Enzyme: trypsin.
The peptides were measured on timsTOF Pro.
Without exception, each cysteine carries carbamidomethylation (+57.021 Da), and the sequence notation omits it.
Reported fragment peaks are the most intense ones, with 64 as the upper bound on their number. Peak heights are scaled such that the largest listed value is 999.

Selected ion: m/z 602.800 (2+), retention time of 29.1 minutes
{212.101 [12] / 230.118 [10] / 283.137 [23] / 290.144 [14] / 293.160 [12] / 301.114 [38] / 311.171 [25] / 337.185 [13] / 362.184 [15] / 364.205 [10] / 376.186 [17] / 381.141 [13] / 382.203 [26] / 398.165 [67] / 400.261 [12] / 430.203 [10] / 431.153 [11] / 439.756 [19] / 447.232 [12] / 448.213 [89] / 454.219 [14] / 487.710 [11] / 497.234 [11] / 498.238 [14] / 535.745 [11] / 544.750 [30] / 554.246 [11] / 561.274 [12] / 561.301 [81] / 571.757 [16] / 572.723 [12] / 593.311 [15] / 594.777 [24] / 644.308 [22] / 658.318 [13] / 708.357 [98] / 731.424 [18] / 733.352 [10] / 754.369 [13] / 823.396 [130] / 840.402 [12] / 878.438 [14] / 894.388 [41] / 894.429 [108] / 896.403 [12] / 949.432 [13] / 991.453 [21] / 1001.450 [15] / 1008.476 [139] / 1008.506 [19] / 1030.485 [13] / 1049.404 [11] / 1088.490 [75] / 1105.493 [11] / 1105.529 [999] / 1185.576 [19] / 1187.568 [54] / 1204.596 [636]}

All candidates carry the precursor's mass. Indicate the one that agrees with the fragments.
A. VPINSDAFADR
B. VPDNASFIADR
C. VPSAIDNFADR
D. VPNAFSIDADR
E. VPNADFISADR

Answer E: VPNADFISADR.

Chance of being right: 0.99
Peaks accounted for: 290.144 is y2; 448.213 is y4; 561.301 is y5; 708.357 is y6; 823.396 is y7; 894.429 is y8; 1008.476 is y9; 1105.529 is y10; 311.171 is b3; 382.203 is b4; 497.234 is b5; 644.308 is b6; 1030.485 is b10; 430.203 is y4-H2O; 991.453 is y9-NH3; 1088.490 is y10-NH3; 544.750 is y10-NH3 2+; 293.160 is b3-H2O; 1204.596 is precursor; 212.101 is internal PN; 283.137 is internal PNA; 301.114 is internal NAD; 376.186 is internal DFI; 398.165 is internal PNAD; 658.318 is internal PNADFI